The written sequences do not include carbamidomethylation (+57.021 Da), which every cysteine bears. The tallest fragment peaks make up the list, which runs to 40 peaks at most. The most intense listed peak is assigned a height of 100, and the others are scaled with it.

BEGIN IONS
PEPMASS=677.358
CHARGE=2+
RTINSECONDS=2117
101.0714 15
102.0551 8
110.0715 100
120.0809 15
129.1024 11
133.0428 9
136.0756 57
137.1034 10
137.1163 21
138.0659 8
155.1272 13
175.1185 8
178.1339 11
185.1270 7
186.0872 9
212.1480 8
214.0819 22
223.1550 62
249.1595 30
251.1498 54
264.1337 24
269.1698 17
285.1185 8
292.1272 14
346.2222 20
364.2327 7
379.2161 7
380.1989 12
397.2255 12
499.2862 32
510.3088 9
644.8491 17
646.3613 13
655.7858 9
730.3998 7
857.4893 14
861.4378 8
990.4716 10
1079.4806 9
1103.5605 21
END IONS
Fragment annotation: 155.13 = y1 +K[Label:13C(6)15N(2)], 212.15 = y2 +G, 269.17 = y3 +G, 397.23 = y4 +Q, 510.31 = y5 +L, 730.40 = y7 +GY, 861.44 = y8 +M, 990.47 = y9 +E, 1103.56 = y10 +I, 251.15 = b2 +HL, 364.23 = b3 +I, 137.12 = y1-H2O, 379.22 = y4-H2O, 380.20 = y4-NH3, 346.22 = b3-H2O, 223.16 = a2, 186.09 = QG internal, 101.07 = imm. Q, 102.06 = imm. E, 110.07 = imm. H, 136.08 = imm. Y
Match: HLIEMGYLQGGK[Label:13C(6)15N(2)], probability 99%
Mods: a heavy SILAC label on K12
Chemical formula: C54[13C]6H96N14[15N]2O17S
Calculated mass: 1352.7002 Da
Backbone bonds with an ion: 9 of 11
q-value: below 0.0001
Protein match: N-acylneuraminate cytidylyltransferase (CMAS, Q8NFW8)
Position in protein: 223-234
Taxon: Homo sapiens
Observed mass: 1352.701 Da
Residues whose order the peaks leave open: H1-L2, G6-Y7

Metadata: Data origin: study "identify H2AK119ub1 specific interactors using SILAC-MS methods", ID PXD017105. Sample organism: Homo sapiens. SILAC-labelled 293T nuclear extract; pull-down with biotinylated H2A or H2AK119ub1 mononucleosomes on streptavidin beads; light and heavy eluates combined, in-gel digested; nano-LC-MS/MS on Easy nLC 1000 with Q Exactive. Conditions of this sample: strain: HEK293T; material: nuclear extract pull-down; extract: mononucleosome pull-down, in-gel digest; bait: H2AK119ub1 mononucleosome and unmodified H2A mononucleosome mixed. The protease here was trypsin. Instrument: Q Exactive, HCD.